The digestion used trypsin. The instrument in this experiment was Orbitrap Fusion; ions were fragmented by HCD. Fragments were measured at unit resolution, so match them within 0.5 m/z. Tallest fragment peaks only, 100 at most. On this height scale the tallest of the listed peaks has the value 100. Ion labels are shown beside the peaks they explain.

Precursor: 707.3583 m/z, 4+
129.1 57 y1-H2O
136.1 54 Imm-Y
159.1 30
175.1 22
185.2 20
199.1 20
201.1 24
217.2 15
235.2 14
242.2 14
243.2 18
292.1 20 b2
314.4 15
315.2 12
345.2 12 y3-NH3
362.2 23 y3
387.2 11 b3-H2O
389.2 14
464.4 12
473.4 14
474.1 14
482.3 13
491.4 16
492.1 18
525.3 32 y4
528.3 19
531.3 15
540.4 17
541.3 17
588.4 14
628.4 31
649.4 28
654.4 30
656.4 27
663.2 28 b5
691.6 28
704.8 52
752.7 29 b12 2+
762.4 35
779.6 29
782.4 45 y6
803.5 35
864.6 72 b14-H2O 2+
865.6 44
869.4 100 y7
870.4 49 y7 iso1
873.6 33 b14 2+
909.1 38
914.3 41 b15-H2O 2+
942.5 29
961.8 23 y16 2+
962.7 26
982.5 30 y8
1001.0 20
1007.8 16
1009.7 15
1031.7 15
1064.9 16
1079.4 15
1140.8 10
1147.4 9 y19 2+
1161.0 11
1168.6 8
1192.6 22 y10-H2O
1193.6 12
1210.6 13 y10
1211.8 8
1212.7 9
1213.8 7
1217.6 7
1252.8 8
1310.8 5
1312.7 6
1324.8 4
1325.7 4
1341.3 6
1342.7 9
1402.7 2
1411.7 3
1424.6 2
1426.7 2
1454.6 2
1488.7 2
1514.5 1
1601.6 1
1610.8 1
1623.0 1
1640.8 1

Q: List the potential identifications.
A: {"QYLEELQSVQRELEVLSEQYSQK": "98%"}

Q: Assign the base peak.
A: For m/z 869.4, the assignment is y7: the last 7 residues (SEQYSQK), charge 1+.